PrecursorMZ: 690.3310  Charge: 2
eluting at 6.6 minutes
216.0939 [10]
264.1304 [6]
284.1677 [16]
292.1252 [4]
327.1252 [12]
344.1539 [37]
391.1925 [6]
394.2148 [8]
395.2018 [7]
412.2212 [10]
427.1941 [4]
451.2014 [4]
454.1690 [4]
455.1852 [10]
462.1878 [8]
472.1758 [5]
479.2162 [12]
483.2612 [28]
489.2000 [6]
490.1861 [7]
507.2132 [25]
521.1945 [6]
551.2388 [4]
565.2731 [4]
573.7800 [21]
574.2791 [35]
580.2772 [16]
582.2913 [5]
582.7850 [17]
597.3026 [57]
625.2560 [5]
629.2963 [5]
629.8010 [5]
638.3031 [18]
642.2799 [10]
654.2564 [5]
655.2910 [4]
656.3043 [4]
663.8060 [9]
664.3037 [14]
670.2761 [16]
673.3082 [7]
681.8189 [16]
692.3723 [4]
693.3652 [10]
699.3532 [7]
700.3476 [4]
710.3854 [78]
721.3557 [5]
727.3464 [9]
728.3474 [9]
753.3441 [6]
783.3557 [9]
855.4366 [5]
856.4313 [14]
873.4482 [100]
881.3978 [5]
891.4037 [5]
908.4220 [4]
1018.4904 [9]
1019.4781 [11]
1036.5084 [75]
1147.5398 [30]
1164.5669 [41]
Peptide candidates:
  SQQYYLNAQHK (near certain, 99%)
Elemental formula: C61H90N18O19; Precursor mass error: -11.2 ppm; Intensity explained: 78%; Bonds covered: 8 of 10; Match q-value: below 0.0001
Annotated peaks: 873.4482 = y7, 710.3854 = y6, 1036.5084 = y8, 597.3026 = y5, 1164.5669 = y9, 344.1539 = b3, 574.2791 = y9-NH3 2+, 1147.5398 = y9-NH3, 483.2612 = y4, 507.2132 = b4, 638.3031 = y10-NH3 2+, 582.7850 = y9 2+, 284.1677 = y2, 681.8189 = precursor-NH3 2+, 670.2761 = b5, 580.2772 = y5-NH3, 327.1252 = b3-NH3, 479.2162 = a4, 1019.4781 = y8-NH3, 216.0939 = b2, 412.2212 = y3, 693.3652 = y6-NH3, 455.1852 = QYY internal, 642.2799 = a5, 783.3557 = b6, 394.2148 = y3-H2O, 395.2018 = y3-NH3, 490.1861 = b4-NH3, 264.1304 = QY-CO internal, 489.2000 = b4-H2O, 391.1925 = YLN internal, 451.2014 = NAQH internal, 292.1252 = QY internal

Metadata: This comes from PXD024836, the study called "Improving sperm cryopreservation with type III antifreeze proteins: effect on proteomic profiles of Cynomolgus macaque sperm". Sample conditions: organism: Macaca fascicularis; material: sperm. enzyme=trypsin. Instrument = timsTOF Pro.